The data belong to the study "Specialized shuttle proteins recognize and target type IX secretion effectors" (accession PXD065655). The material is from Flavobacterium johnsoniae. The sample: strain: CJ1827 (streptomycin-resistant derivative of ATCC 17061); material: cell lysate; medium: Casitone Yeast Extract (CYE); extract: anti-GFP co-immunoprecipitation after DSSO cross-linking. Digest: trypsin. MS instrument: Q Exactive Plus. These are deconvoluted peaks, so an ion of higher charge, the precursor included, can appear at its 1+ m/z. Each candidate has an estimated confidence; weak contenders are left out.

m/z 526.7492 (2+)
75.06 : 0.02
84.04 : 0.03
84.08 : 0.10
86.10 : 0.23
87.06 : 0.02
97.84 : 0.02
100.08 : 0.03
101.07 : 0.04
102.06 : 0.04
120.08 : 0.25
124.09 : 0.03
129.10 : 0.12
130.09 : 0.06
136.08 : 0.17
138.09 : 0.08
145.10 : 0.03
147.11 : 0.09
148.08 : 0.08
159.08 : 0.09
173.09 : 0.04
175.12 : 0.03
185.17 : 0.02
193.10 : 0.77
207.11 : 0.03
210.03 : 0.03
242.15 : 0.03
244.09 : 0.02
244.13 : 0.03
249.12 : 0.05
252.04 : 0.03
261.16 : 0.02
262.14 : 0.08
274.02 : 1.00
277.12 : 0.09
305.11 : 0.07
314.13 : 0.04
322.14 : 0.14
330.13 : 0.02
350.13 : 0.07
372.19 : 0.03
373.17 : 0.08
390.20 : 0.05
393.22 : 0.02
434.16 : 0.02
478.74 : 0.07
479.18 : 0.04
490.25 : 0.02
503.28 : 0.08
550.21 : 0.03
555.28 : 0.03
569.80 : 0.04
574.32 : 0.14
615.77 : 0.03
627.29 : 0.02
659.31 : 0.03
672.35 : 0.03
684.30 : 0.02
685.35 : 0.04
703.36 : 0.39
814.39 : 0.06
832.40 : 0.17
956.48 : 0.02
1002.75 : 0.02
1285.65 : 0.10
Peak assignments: y1 147.11; y2 262.14; y3 390.20; y4 503.28; y5 574.32; y6 703.36; y7 832.40; b2 350.13; b3 479.18; b4 550.21; y1-H2O 129.10; y1-NH3 130.09; y2-H2O 244.13; y3-H2O 372.19; y3-NH3 373.17; y6-H2O 685.35; y7-H2O 814.39; a1 193.10; a2 322.14; LQ internal 242.15; QD internal 244.09; EEA internal 330.13; immonium E-H2O 84.04; immonium K-NH3 84.08; immonium L/I 86.10; immonium Q 101.07; immonium E 102.06; immonium Y 136.08
Peptide call: [Carbamidomethyl]-YEEALQDK - 0.80 / something unlisted - 0.20
Precursor neutral mass: 1051.484 Da